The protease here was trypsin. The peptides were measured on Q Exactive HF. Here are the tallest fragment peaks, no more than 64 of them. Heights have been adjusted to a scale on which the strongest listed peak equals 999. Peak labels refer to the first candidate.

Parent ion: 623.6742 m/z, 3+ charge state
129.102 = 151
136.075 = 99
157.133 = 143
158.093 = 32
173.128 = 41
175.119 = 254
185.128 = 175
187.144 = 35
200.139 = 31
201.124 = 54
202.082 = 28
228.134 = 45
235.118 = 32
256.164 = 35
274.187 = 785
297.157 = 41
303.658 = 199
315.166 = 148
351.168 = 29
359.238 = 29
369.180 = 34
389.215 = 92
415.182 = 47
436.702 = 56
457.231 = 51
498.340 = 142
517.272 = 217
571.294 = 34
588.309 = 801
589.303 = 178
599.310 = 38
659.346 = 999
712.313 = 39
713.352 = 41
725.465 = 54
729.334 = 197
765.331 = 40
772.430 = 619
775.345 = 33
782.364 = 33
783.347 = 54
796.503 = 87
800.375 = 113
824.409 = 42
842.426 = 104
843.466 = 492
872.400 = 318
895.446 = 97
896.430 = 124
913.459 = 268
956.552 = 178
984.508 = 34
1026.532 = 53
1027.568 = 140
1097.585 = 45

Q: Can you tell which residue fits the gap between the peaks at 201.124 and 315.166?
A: The difference is 114.042, which corresponds to asparagine (N), residue mass 114.043.

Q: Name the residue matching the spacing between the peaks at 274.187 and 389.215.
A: Taking the difference yields 115.028, in agreement with aspartate (D), residue mass 115.027.

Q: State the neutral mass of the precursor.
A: 1868.001 Da [(m/z − 1.00728) × 3].

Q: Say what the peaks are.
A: y1+ 175.119 | y2+ 274.187 | y3+ 389.215 | y4+ 517.272 | y5+ 588.309 | y6+ 659.346 | y7+ 772.430 | y8+ 843.466 | y9+ 956.552 | b2+ 201.124 | b3+ 315.166 | b7+ 729.334 | b8+ 842.426 | b9+ 913.459 | b11+ 1097.585 | y1-NH3+ 158.093 | b3-H2O+ 297.157 | b7-NH3+ 712.313 | b8-H2O+ 824.409 | b9-H2O+ 895.446 | b9-NH3+ 896.430 | a2+ 173.128 | int(LA-CO) 157.133 | int(LA) 185.128 | int(NL-CO) 200.139 | int(SN) 202.082 | int(NL) 228.134 | int(ALA) 256.164 | int(LADD) 415.182

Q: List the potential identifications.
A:
  ISNLADDLALALAAQDVR 0.99

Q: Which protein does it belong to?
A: DNA translocase FtsK (ftsK, Q8DSX7), residues 384 to 401.

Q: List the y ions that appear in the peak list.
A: y1, y2, y3, y4, y5, y6, y7, y8 and y9.